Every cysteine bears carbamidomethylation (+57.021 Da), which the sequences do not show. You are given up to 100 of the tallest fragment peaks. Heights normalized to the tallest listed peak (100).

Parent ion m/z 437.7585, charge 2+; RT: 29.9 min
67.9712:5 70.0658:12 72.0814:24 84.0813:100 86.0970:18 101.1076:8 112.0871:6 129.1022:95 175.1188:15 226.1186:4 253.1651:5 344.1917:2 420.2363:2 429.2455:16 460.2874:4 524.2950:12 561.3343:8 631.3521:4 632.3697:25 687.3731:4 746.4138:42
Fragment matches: 175.1188 = y1 +R, 460.2874 = y4 +VSV, 561.3343 = y5 +T, 632.3697 = y6 +A, 746.4138 = y7 +N, 344.1917 = y3-NH3, 226.1186 = b2-NH3, 101.1076 = a1, 429.2455 = precursor-NH3++, 72.0814 = imm. V, 84.0813 = imm. K-NH3, 112.0871 = imm. R-NH3
Best candidate: KNATVSVR
Probability correct: 99%
Mods: none
Molecular formula: C36H67N13O12
Explained intensity: 62%
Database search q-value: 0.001
Protein: DUF2333 family protein (PP_0564, Q88QD0)
Organism: Pseudomonas putida
Residues the ladder does not order: V5-V7

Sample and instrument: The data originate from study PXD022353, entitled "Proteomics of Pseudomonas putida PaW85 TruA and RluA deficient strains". The sample comes from Pseudomonas putida KT2440. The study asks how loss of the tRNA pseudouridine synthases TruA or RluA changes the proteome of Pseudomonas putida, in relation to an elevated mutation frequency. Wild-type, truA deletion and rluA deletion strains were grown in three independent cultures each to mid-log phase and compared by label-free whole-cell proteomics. Experimental condition: strain: PaW85 (KT2440 isogenic); material: whole cells; genotype: wild type; medium: M9 glucose + casamino acids; time: mid-log phase. Enzymatic digestion was performed using trypsin. Acquisition was done on LTQ Orbitrap XL.